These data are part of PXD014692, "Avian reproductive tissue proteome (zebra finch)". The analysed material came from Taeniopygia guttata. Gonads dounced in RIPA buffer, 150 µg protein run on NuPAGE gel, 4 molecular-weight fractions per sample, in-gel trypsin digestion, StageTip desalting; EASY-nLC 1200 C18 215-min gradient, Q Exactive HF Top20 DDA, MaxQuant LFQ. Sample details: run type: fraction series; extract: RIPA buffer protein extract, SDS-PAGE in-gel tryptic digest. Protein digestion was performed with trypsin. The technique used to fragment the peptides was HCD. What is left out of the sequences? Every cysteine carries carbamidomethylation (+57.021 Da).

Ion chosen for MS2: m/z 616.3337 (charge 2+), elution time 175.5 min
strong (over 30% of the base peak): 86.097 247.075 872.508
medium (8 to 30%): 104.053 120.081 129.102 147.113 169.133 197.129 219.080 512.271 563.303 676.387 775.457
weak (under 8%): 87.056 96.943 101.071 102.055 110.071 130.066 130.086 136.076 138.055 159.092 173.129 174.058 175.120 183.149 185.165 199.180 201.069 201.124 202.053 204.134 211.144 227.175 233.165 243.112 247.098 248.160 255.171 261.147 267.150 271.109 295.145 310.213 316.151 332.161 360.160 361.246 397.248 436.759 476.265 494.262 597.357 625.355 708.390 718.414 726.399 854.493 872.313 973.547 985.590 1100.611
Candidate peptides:
1) MN[Deamidated]IPVLSDLTK: 99%
Modifications: deamidation on N2; Formula: C54H94N12O18S; Theoretical neutral mass: 1230.6530 Da; Error: -0.1 ppm; Intensity explained: 78%; Bonds covered: 9 of 10; Species: Taeniopygia guttata; Neutral mass: 1230.653 Da
Ions assigned: 86.097 (immonium L/I), 247.075 (b2), 872.508 (y8), 169.133 (internal PV-CO), 676.387 (y6), 197.129 (internal PV), 219.080 (a2), 104.053 (immonium M), 775.457 (y7), 147.113 (y1), 563.303 (y5), 512.271 (internal PVLSD), 129.102 (y1-H2O), 360.160 (b3), 310.213 (internal IPV), 436.759 (y8^2), 361.246 (y3), 130.086 (y1-NH3), 248.160 (y2), 625.355 (internal PVLSDL), 332.161 (a3), 201.124 (internal LS), 854.493 (y8-H2O), 316.151 (internal LSD), 183.149 (internal IP-CO), 1100.611 (y10), 211.144 (internal IP), 173.129 (internal LS-CO), 985.590 (y9)